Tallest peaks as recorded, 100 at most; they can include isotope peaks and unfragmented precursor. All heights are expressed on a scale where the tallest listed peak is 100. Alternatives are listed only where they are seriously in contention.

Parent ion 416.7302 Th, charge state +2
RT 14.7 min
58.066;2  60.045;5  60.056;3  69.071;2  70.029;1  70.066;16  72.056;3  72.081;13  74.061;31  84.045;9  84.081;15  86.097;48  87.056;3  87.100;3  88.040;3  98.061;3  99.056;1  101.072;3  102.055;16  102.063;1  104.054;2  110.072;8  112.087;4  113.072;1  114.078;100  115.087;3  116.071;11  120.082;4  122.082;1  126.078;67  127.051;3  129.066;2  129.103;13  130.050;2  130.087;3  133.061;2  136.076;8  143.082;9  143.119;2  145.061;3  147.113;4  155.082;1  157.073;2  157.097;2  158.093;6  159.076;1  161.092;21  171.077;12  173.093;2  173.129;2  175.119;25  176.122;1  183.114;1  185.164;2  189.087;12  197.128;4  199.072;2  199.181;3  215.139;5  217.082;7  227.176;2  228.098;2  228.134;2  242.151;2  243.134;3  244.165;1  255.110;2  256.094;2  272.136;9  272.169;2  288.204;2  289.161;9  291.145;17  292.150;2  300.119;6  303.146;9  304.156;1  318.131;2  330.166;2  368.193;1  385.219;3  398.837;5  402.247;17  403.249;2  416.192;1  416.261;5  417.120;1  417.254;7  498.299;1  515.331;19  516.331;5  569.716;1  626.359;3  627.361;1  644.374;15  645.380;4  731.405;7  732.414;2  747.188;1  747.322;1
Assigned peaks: 175.12 (y1); 289.16 (y2); 402.25 (y3); 515.33 (y4); 644.37 (y5); 731.41 (y6); 189.09 (b2); 318.13 (b3); 158.09 (y1-NH3); 272.14 (y2-NH3); 385.22 (y3-NH3); 626.36 (y5-H2O); 171.08 (b2-H2O); 300.12 (b3-H2O); 74.06 (a1); 161.09 (a2); 330.17 (SEI internal); 60.05 (imm. S); 84.05 (imm. E-H2O); 86.10 (imm. L/I); 87.06 (imm. N); 102.06 (imm. E); 112.09 (imm. R-NH3); 87.10 (imm. L/I iso1); 176.12 (y1 iso1); 403.25 (y3 iso1); 516.33 (y4 iso1); 627.36 (y5-H2O iso1); 645.38 (y5 iso1); 732.41 (y6 iso1)
First choice: TSEIINR
Estimated confidence: 99%
Modified residues: none | Formula: C34H61N11O13 | Calculated monoisotopic mass: 831.4450 Da | Precursor error: +1.0 ppm | Source protein: ethanolamine kinase (PF3D7_1124600, Q8IIB7) | Taxon: Plasmodium falciparum

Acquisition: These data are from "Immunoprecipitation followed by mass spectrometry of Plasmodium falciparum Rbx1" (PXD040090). The sample is from Plasmodium falciparum 3D7. Conditions of this sample: treatment: Myc-Trap immunoprecipitation; extract: anti-Myc immunoprecipitate eluate. Enzymatic digestion was performed using trypsin. Run on Q Exactive HF, fragmented with HCD.